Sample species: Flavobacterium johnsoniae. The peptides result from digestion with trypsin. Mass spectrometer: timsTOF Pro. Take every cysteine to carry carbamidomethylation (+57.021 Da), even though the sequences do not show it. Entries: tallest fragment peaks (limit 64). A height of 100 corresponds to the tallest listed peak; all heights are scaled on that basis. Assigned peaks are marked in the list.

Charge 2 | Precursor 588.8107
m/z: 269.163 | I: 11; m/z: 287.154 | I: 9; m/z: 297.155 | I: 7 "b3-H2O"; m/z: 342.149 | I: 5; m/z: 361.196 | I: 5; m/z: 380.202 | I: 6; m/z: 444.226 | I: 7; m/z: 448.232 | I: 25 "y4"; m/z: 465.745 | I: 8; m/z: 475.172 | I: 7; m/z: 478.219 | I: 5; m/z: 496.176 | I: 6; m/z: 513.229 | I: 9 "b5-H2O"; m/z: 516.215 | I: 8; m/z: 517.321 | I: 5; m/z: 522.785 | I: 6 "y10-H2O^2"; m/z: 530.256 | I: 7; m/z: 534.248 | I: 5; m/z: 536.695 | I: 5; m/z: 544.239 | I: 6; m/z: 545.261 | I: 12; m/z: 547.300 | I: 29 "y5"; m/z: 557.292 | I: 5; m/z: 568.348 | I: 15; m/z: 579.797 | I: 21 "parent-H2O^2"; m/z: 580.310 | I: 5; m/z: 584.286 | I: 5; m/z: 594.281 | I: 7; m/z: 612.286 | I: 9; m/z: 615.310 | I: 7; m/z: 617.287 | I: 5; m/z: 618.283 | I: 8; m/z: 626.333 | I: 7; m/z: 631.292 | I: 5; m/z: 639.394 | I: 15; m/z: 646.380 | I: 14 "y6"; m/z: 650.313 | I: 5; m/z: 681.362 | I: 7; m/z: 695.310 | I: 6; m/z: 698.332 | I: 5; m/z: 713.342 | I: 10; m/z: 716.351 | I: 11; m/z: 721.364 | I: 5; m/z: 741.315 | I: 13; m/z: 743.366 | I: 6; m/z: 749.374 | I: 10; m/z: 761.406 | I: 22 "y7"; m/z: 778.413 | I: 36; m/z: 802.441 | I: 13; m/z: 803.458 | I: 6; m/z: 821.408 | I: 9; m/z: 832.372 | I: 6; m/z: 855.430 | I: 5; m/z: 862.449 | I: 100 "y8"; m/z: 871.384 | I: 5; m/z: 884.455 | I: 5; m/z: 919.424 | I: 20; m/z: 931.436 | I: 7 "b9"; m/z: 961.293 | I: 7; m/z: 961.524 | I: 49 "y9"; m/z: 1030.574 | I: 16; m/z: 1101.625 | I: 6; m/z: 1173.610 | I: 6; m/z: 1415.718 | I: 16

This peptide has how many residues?
Peptide length = 11 residues.

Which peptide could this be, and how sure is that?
{"NTVTDVVSDVK": 0.99}

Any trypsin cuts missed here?
None present.